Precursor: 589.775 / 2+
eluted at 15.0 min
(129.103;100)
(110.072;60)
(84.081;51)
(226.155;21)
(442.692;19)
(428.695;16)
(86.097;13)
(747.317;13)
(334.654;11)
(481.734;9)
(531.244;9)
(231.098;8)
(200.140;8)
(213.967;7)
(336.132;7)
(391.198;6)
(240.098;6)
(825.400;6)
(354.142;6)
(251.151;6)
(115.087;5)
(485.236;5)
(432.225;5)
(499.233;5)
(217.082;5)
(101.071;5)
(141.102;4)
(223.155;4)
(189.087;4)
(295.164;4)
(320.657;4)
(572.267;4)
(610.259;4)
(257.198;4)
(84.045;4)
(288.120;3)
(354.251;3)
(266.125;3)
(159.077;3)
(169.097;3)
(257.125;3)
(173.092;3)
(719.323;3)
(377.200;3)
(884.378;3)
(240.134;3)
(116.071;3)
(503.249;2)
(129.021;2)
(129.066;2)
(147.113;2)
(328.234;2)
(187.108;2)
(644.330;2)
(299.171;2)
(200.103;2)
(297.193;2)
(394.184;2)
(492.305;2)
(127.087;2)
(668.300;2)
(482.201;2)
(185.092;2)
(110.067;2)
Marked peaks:
84.045,imm. E-H2O
86.097,imm. L/I
101.071,imm. Q
110.072,imm. H
189.087,a2
217.082,b2
257.125,int GAQ
266.125,int HGA
295.164,y2
336.132,b3-H2O
354.142,b3
394.184,int HGAQ
432.225,y3
442.692,b8++
481.734,y8++
482.201,b5
499.233,b9++
610.259,b6
719.323,a7
747.317,b7
825.400,y7
884.378,b8
Peptide candidates: {"SEHGAQHHIY": 0.99}
Modified residues: none
Cleavages seen: 7 of 9
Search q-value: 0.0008

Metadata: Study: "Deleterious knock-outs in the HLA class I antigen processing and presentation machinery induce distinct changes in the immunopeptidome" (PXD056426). This sample is of Homo sapiens origin. Take into account that no protease digestion was applied to these peptides. Spectra were acquired by HCD fragmentation; the instrument was Q Exactive HF.